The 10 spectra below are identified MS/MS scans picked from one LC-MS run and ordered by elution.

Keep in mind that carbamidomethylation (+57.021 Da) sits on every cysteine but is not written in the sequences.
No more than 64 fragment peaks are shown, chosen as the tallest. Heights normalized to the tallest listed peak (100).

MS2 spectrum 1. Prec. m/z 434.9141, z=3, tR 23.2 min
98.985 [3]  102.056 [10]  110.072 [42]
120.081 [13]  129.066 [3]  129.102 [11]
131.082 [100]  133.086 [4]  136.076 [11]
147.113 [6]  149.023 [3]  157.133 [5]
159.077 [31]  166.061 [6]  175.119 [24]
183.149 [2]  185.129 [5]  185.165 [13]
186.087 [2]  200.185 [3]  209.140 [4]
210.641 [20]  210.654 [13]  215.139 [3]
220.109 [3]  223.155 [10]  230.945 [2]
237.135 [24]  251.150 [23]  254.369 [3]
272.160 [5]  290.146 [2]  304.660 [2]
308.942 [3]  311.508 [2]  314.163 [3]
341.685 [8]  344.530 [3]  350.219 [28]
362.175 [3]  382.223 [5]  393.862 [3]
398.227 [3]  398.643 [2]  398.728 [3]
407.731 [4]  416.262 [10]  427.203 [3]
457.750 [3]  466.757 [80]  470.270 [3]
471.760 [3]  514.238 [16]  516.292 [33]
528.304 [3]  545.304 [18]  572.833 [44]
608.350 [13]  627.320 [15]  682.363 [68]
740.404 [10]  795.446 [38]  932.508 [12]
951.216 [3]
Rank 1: SALVHLHEQIR
Estimated confidence: 99%
Close rivals: none in contention
Formula: C57H95N19O16
Mass error: +0.0 ppm
Explained intensity: 76%
Bonds covered: 9 of 10
Organism: Cupriavidus necator
Fragment ions: 131.08 a2 | 466.76 y7²⁺ | 682.36 y5 | 572.83 y9²⁺ | 110.07 immonium H | 795.45 y6 | 516.29 y8²⁺ | 159.08 b2 | 350.22 int LVH | 175.12 y1 | 237.14 int VH | 251.15 int HL | 545.30 y4 | 608.35 y10²⁺ | 932.51 y7 | 416.26 y3 | 102.06 immonium E | 223.16 int HL-CO | 341.69 y5²⁺ | 185.13 int AL | 157.13 int AL-CO | 382.22 y9³⁺ | 272.16 b3 | 209.14 int VH-CO | 344.53 y8³⁺ | 457.75 y7-H2O²⁺ | 398.73 y6²⁺ iso1 | 398.23 y6²⁺

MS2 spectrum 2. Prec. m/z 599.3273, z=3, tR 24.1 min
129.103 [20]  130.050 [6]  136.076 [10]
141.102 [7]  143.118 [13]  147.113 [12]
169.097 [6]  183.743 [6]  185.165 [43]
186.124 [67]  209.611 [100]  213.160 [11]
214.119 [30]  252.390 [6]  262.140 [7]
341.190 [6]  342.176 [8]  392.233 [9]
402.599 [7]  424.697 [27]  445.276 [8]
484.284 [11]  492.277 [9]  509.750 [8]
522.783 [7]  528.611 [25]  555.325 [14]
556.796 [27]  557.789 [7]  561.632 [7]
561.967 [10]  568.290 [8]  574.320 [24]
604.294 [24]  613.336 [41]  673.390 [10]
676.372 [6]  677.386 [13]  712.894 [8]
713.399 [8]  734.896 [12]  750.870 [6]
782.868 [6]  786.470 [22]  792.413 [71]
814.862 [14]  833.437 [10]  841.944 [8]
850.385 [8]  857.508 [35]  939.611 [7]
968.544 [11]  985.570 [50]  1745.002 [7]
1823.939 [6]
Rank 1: LVDDKLEAEGVQRPAR
Estimated confidence: 99%
Close rivals: none in contention
Formula: C76H130N24O26
Mass error: +0.7 ppm
Explained intensity: 31%
Bonds covered: 8 of 15
Organism: Cupriavidus necator
Fragment ions: 792.41 y14²⁺ | 185.17 a2 | 613.34 y11²⁺ | 556.80 y10²⁺ | 528.61 y14³⁺ | 677.39 y12²⁺ | 734.90 y13²⁺ | 213.16 b2 | 561.97 y15³⁺ iso1 | 833.44 y15-NH3²⁺ | 392.23 y7²⁺ | 492.28 y9²⁺ | 841.94 y15²⁺ | 561.63 y15³⁺

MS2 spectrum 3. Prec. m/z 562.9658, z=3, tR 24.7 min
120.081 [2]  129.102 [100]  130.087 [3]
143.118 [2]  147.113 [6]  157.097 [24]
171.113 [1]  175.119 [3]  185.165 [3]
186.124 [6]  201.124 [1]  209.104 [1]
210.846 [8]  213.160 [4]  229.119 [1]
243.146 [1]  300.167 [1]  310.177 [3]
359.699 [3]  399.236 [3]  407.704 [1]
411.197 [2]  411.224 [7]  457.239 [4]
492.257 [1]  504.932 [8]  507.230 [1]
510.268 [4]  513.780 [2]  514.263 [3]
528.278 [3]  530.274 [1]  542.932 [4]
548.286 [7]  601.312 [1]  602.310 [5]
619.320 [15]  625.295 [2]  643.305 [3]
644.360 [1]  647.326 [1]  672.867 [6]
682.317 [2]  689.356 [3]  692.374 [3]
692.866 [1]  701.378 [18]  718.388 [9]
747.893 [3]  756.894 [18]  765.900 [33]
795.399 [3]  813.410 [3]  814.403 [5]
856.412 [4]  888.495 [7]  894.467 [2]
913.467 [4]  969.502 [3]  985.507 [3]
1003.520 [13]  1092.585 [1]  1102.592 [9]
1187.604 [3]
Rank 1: GVEGGGKVDGLVAHTYK
Estimated confidence: 99%
Close rivals: none in contention
Formula: C74H119N21O24
Mass error: +1.1 ppm
Explained intensity: 79%
Bonds covered: 14 of 16
Organism: Cupriavidus necator
Fragment ions: 129.10 a2 | 765.90 y15²⁺ | 157.10 b2 | 701.38 y14²⁺ | 756.89 y15-H2O²⁺ | 619.32 y5 | 1003.52 y9 | 1102.59 y10 | 718.39 y6 | 411.22 y3 | 888.50 y8 | 548.29 y4 | 147.11 y1 | 672.87 y13²⁺ | 186.12 int GK | 856.41 b10 | 213.16 int LV | 185.17 int LV-CO | 969.50 b11 | 130.09 y1-NH3 | 359.70 y6²⁺ | 692.37 y14-H2O²⁺ | 689.36 b15²⁺ | 310.18 y2 | 985.51 y9-H2O | 143.12 int GL-CO | 171.11 int GL | 601.31 y5-H2O | 644.36 y12²⁺ | 530.27 y4-H2O | 201.12 int VE-CO | 229.12 int VE | 692.87 y14-NH3²⁺ | 300.17 int GGGK | 243.15 int GGK | 209.10 int AH

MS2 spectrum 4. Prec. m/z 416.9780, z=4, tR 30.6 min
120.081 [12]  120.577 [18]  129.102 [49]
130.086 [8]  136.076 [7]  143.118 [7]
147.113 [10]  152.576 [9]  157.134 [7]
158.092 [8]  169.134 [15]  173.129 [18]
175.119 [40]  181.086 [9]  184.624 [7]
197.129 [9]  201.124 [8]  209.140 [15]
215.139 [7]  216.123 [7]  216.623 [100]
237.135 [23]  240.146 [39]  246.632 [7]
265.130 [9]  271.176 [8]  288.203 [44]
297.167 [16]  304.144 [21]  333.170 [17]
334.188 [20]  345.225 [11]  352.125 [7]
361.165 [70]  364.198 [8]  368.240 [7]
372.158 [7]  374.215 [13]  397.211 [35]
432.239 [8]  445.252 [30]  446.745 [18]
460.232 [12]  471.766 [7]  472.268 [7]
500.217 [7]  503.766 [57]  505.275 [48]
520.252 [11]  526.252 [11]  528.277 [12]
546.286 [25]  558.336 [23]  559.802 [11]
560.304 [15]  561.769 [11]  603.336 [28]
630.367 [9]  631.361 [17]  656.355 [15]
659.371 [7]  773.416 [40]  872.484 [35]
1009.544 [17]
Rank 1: RM(+15.99)GVPVHVNIEEIR
Estimated confidence: 99%
Close rivals: none in contention
Formula: C71H121N23O21S
Mass error: +0.1 ppm
Explained intensity: 61%
Bonds covered: 10 of 13
Organism: Cupriavidus necator
Fragment ions: 361.17 b3 | 503.77 b9²⁺ | 505.28 y8²⁺ | 288.20 y2 | 175.12 y1 | 773.42 y6 | 240.15 b2-CH4SO | 872.48 y7 | 397.21 b7²⁺ | 603.34 y10²⁺ | 546.29 y4 | 237.14 int VH | 304.14 b2 | 334.19 int PVH | 446.75 b8²⁺ | 333.17 a3 | 1009.54 y8 | 297.17 b3-CH4SO | 169.13 int VP-CO | 560.30 b10²⁺ | 209.14 int VH-CO | 656.36 b6 | 460.23 b4 | 528.28 y4-H2O | 152.58 b2²⁺ | 181.09 b3²⁺ | 197.13 int VP | 158.09 y1-NH3 | 271.18 y2-NH3 | 432.24 a4 | 659.37 y5

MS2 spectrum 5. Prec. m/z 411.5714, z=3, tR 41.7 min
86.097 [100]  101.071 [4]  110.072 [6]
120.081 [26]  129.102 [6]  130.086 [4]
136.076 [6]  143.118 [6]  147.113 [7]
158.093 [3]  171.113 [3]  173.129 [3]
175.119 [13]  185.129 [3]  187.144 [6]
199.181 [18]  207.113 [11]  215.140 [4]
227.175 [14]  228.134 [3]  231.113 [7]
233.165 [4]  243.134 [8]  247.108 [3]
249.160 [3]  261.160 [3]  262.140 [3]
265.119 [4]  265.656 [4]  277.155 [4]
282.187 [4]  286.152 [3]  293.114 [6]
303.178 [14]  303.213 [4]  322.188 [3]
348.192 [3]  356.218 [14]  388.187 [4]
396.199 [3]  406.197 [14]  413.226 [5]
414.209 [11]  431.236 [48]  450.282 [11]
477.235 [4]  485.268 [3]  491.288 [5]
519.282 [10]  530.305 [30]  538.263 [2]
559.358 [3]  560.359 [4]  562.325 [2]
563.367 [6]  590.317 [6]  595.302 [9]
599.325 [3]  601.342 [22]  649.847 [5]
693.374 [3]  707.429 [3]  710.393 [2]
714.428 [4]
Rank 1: ILEYLAVQQR
Estimated confidence: 99%
Close rivals: none in contention
Formula: C56H93N15O16
Mass error: -0.1 ppm
Explained intensity: 71%
Bonds covered: 8 of 9
Organism: Cupriavidus necator
Fragment ions: 86.10 immonium L/I | 431.24 y3 | 530.31 y4 | 601.34 y5 | 199.18 a2 | 303.18 y2 | 227.18 b2 | 356.22 b3 | 406.20 int LEY | 175.12 y1 | 414.21 y3-NH3 | 519.28 b4 | 243.13 int LE | 136.08 immonium Y | 143.12 int AV-CO | 293.11 int EY | 491.29 a4 | 413.23 y3-H2O | 265.66 y4²⁺ | 101.07 immonium Q | 714.43 y6 | 277.16 int YL | 477.24 int EYLA | 265.12 int EY-CO | 215.14 int LE-CO | 388.19 int LEY-H2O | 286.15 y2-NH3 | 249.16 int YL-CO | 171.11 int AV | 185.13 int LA | 158.09 y1-NH3 | 348.19 int YLA | 228.13 int VQ

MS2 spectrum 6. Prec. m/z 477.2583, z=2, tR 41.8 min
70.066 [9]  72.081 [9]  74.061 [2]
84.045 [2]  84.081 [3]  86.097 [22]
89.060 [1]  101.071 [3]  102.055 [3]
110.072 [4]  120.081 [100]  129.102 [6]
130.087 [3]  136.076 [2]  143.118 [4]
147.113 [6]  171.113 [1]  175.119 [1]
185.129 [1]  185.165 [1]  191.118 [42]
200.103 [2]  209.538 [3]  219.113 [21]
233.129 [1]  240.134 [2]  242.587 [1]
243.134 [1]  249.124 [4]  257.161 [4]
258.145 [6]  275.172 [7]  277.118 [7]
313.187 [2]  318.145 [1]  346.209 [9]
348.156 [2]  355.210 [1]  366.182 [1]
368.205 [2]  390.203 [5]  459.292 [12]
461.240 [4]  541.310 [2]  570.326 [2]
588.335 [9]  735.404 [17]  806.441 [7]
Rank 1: FAFELAQK
Estimated confidence: 99%
Close rivals: none in contention
Formula: C46H68N10O12
Mass error: +0.2 ppm
Explained intensity: 87%
Bonds covered: 7 of 7
Organism: Cupriavidus necator
Fragment ions: 120.08 immonium F | 191.12 a2 | 86.10 immonium L/I | 219.11 b2 | 735.40 y6 | 459.29 y4 | 346.21 y3 | 588.34 y5 | 277.12 int FE | 275.17 y2 | 806.44 y7 | 147.11 y1 | 258.15 y2-NH3 | 129.10 y1-H2O | 390.20 int FEL | 249.12 int FE-CO | 257.16 y2-H2O | 461.24 int AFEL | 130.09 y1-NH3 | 102.06 immonium E | 101.07 immonium Q | 84.08 immonium K-NH3 | 84.05 immonium E-H2O | 200.10 int AQ | 368.21 y6²⁺ | 348.16 int AFE | 313.19 int LAQ | 570.33 y5-H2O | 366.18 b3 | 185.13 int LA | 243.13 int EL

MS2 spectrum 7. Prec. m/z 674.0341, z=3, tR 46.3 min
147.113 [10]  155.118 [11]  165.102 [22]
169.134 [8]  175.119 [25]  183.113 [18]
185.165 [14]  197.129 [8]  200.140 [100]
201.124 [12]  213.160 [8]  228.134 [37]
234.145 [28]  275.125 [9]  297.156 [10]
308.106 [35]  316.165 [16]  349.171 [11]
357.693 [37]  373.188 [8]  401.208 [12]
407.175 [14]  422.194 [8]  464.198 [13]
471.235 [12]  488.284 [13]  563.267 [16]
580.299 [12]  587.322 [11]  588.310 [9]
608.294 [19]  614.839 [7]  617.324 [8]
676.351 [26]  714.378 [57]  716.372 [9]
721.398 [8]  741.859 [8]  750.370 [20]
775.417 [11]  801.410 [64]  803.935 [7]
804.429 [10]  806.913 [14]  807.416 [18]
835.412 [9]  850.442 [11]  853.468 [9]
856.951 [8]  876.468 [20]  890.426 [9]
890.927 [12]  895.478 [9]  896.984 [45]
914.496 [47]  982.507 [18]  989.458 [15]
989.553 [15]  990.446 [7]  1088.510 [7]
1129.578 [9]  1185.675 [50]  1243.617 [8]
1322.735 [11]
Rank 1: NLSVFHHPVLTVLVDDSK
Estimated confidence: 99%
Close rivals: none in contention
Formula: C92H146N24O27
Mass error: +0.8 ppm
Explained intensity: 40%
Bonds covered: 14 of 17
Organism: Cupriavidus necator
Fragment ions: 200.14 a2 | 1185.68 y11 | 896.98 y16²⁺ | 228.13 b2 | 234.15 y2 | 676.35 y6 | 876.47 y8 | 563.27 y5 | 989.55 y9 | 464.20 y4 | 471.24 int SVFH | 1322.74 y12 | 349.17 y3 | 775.42 y7 | 147.11 y1 | 297.16 b3-H2O | 804.43 y14²⁺ iso1 | 853.47 y15²⁺ | 422.19 int FHH | 721.40 y13-H2O²⁺ | 803.94 y14²⁺
Probable second peptide in the scan: FCVIGGAANFSGHLNIADR [z=3] - 175.12 y1 | 308.11 b2 | 407.18 b3 | 588.31 y5 | 895.48 y8 | 982.51 y9 | 1129.58 y10 | 1243.62 y11

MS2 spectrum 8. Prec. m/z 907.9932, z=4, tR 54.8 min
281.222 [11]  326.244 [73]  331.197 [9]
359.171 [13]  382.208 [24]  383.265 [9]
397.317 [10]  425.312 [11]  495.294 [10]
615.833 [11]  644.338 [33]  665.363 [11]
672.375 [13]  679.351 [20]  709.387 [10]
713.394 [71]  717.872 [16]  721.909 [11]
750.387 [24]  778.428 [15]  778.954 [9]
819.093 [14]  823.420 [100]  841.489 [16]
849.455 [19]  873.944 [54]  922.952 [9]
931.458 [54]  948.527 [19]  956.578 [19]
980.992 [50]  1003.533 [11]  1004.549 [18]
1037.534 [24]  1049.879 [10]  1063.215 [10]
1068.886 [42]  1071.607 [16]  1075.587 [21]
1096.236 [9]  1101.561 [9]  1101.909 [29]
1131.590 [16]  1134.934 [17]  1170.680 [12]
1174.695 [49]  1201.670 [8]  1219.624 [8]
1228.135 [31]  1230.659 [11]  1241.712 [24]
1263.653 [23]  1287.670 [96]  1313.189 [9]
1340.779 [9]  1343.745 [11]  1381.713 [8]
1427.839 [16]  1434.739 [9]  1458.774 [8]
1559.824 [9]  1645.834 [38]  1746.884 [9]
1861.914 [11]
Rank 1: LLVVGGAGSLHVAPGVQLVDTPNFPDAYKPEALAGR
Estimated confidence: 99%
Close rivals: none in contention
Formula: C165H262N44O48
Mass error: +0.7 ppm
Explained intensity: 74%
Bonds covered: 19 of 35
Organism: Cupriavidus necator
Fragment ions: 823.42 y15²⁺ | 1287.67 y12 | 326.24 b3 | 713.39 y7 | 931.46 y17²⁺ | 873.94 y16²⁺ | 980.99 y18²⁺ | 1174.70 b13 | 1068.89 y32³⁺ | 1645.83 y15 | 644.34 y12²⁺ | 1228.14 y23²⁺ | 1101.91 y33³⁺ | 1037.53 y19²⁺ | 382.21 int PGVQ | 1263.65 y24²⁺ | 1075.59 y10 | 1004.55 y9 | 1134.93 y34³⁺ | 841.49 y8 | 1427.84 b16 | 717.87 y13²⁺ | 819.09 y23³⁺ | 359.17 int PNF | 1861.91 y17 | 425.31 b4 | 397.32 a4 | 495.29 int PGVQL | 1049.88 y31³⁺ | 1101.56 y20²⁺ | 922.95 y17-NH3²⁺ | 1434.74 y13 | 1746.88 y16 | 1381.71 y26²⁺ | 1219.62 y23-NH3²⁺ | 1458.77 b29²⁺

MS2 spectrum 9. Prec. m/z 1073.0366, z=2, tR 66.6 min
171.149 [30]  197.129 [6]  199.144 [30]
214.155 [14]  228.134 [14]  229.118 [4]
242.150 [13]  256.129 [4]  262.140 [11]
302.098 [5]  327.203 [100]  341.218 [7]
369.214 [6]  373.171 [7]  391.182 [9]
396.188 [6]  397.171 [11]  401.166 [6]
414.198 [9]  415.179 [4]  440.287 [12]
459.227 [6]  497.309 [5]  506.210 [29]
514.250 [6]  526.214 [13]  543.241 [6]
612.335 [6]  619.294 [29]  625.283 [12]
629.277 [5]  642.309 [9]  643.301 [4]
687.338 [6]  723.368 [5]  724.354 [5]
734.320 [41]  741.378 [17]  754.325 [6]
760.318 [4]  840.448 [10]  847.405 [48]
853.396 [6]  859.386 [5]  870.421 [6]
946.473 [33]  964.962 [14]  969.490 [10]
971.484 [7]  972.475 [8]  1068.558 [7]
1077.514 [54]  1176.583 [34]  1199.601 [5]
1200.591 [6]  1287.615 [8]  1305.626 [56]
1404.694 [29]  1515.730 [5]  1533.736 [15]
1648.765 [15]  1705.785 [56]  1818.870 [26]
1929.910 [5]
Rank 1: VVQLGDEVEVMVLDIDEDK
Estimated confidence: 99%
Close rivals: none in contention
Formula: C92H153N21O35S
Mass error: +1.3 ppm
Explained intensity: 86%
Bonds covered: 16 of 18
Organism: Cupriavidus necator
Fragment ions: 327.20 b3 | 1705.79 y15 | 1305.63 y11 | 1077.51 y9 | 847.41 y7 | 734.32 y6 | 1176.58 y10 | 946.47 y8 | 199.14 b2 | 171.15 a2 | 619.29 y5 | 1404.69 y12 | 506.21 y4 | 1818.87 y16 | 741.38 b7 | 1533.74 y13 | 1648.77 y14 | 228.13 int VQ | 214.16 int QL-CO | 964.96 y17-H2O²⁺ | 242.15 int QL | 440.29 b4 | 262.14 y2 | 969.49 b9 | 840.45 b8 | 391.18 y3 | 414.20 int QLGD | 1287.62 y11-H2O | 1068.56 b10 | 341.22 int VQL | 373.17 y3-H2O | 612.34 b6 | 459.23 int VEVM | 401.17 int GDEV | 853.40 y15²⁺ | 1929.91 y17-NH3 | 724.35 b7-NH3 | 302.10 int GDE | 723.37 b7-H2O | 497.31 b5 | 1199.60 b11 | 1515.73 y13-H2O | 229.12 int EV

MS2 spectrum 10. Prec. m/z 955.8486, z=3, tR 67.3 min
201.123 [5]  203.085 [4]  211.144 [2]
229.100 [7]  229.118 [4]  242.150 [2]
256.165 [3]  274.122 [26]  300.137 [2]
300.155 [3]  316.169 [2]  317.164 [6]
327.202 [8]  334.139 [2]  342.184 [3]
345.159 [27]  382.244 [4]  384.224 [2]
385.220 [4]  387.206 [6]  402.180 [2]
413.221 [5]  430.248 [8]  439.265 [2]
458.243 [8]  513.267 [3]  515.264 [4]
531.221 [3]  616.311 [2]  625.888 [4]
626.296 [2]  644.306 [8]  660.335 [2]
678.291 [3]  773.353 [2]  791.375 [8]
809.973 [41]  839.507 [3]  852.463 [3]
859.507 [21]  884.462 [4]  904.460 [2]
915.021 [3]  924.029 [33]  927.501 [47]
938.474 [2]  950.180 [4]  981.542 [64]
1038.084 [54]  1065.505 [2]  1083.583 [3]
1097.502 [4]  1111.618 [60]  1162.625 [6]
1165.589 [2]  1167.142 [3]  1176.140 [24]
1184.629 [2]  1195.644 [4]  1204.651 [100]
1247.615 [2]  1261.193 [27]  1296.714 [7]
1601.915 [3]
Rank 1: AAMALGEFIDEVPAAEAALRPVLVQAGR
Estimated confidence: 90%
Close rivals: none in contention
Formula: C127H209N35O38S
Mass error: +0.7 ppm
Explained intensity: 82%
Bonds covered: 12 of 27
Organism: Cupriavidus necator
Fragment ions: 1204.65 y23²⁺ | 981.54 y19²⁺ | 1111.62 y21²⁺ | 1038.08 y20²⁺ | 809.97 y16²⁺ | 924.03 y18²⁺ | 345.16 b4 | 1261.19 y24²⁺ | 274.12 b3 | 1176.14 y22²⁺ | 859.51 y17²⁺ | 644.31 b7 | 430.25 a5 | 458.24 b5 | 791.38 b8 | 1296.71 y25²⁺ | 317.16 a4 | 387.21 int AMAL | 201.12 int ID-CO | 229.12 int ID | 625.89 y12²⁺ | 1195.64 y23-H2O²⁺ | 203.09 int AM | 515.26 b6 | 950.18 p-NH3³⁺ | 1601.92 y16-NH3 | 256.17 int AAL | 1167.14 y22-H2O²⁺ | 300.16 int LGE | 839.51 y8 | 915.02 y18-H2O²⁺ | 626.30 b7-H2O | 904.46 b9 | 316.17 int MAL | 334.14 int GEF | 242.15 int ALG | 616.31 a7

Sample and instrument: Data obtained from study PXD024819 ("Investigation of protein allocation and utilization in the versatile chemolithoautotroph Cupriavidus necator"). Sample origin: Cupriavidus necator H16. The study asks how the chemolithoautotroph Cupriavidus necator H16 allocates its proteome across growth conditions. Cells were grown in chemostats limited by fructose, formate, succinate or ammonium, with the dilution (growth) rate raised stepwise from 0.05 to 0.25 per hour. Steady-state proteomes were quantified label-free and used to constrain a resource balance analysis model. Recorded for this sample: strain: H16 (DSM 428); genome: GCA_000009285.2; material: whole cells; setting: chemostat steady state; medium: minimal medium, ammonium limitation (fructose carbon source); dilution rate: 0.25 per hour. enzyme=trypsin. Instrument: Q Exactive HF; fragmentation: HCD.